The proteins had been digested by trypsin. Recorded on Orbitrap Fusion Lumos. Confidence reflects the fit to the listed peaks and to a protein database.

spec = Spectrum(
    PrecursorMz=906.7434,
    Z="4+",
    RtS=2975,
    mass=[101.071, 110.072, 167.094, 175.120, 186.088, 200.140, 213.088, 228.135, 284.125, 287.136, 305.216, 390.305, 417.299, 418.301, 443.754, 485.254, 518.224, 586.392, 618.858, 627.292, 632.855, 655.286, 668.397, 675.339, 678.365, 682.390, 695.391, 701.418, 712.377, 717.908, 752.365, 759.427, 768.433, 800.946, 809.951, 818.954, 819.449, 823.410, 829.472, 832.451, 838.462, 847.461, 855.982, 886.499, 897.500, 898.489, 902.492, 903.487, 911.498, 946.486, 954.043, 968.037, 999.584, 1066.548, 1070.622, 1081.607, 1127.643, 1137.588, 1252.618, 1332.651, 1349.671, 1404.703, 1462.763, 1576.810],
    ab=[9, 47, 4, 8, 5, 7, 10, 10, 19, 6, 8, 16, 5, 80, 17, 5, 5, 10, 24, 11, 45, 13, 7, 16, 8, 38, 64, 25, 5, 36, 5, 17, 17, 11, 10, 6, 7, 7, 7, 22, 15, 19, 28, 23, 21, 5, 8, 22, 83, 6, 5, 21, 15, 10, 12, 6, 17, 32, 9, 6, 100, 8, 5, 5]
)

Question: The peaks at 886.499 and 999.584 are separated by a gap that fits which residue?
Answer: The gap is 113.085, which matches leucine or isoleucine (L/I), residue mass 113.084.

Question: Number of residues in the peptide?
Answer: The peptide has 31 residues.

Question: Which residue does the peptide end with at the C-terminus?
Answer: Arginine (R).

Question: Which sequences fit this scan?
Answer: [TMTpro]-IPADQGIAGHVATTGQILNIPDAYAHPLFYR
Est. probability: 0.99

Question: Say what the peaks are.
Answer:
y11 1349.671
b16²⁺ 911.498
b1 418.301
y5 695.391
imm. H 110.072
b10²⁺ 632.855
b11²⁺ 682.390
b12²⁺ 717.908
y9 1137.588
b4 701.418
b6 886.499
y6 832.451
y7 903.487
b17²⁺ 968.037
int PAD 284.125
b15²⁺ 847.461
b13-H2O²⁺ 759.427
b13²⁺ 768.433
b9 1127.643
y11²⁺ 675.339
a1 390.305
b15-H2O²⁺ 838.462
b7 999.584
int PDAYAH 655.286
b8 1070.622
int PD 213.088
y8 1066.548
int LN 228.135
b3 586.392
b14-H2O²⁺ 809.951
y10 1252.618
imm. Q 101.071
whole tag 305.216
p-NH3⁴⁺ 902.492
y5-NH3 678.365
y1 175.120
b14²⁺ 13C 819.449
b5 829.472
int LN-CO 200.140
b19²⁺ 1081.607
b14²⁺ 818.954
y11-NH3 1332.651
int TGQ 287.136
y13 1576.810
int QG 186.088
y12 1462.763
int PDAYA 518.224
y3 485.254

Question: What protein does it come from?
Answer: cGMP-dependent 3',5'-cyclic phosphodiesterase (Pde2a, Q922S4), residues 458 to 488 (shared; other genes: 1).

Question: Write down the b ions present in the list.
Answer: b1, b3, b4, b5, b6, b7, b8, b9, b10, b11, b12, b13, b14, b15, b16, b17 and b19.

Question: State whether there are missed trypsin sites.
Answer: Zero.

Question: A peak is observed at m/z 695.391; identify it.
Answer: The peak at m/z 695.391 is y5: the last 5 residues (PLFYR), charge 1+.